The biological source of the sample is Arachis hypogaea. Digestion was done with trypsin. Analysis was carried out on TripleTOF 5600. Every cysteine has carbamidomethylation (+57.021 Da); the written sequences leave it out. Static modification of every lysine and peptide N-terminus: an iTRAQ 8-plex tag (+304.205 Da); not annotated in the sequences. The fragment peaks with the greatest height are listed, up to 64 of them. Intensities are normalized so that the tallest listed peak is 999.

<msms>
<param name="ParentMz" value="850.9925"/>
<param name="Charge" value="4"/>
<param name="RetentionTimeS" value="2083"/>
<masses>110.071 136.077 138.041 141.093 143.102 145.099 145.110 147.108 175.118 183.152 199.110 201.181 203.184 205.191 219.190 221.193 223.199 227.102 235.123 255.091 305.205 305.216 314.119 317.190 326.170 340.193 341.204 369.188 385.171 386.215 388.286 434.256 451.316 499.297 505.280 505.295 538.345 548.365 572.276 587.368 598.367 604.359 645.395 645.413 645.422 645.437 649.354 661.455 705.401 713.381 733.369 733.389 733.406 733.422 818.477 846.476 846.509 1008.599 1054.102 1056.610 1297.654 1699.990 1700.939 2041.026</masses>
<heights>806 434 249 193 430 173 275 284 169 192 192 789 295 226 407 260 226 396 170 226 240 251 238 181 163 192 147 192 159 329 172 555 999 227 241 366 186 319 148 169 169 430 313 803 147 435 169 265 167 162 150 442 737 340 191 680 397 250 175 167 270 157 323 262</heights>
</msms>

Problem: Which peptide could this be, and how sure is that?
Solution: EAVELPLTHPELYEDIGIKPPK
Chance of being right: 99%

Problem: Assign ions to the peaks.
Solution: 110.071: Imm-H; 136.077: Imm-Y; 434.256: b1; 451.316: y1; 505.295: b2; 548.365: y2; 604.359: b3; 645.422: y3; 705.401: a4; 733.406: b4; 846.476: b5; 1054.102: y13^2; 1056.610: b7; 2041.026: b15

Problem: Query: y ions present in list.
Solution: y1, y2, y3 and y13.

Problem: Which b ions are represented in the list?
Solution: b1, b2, b3, b4, b5, b7 and b15.

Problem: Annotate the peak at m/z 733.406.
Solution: m/z 733.406 is labelled b4, which refers to the first 4 residues (EAVE), charge 1+.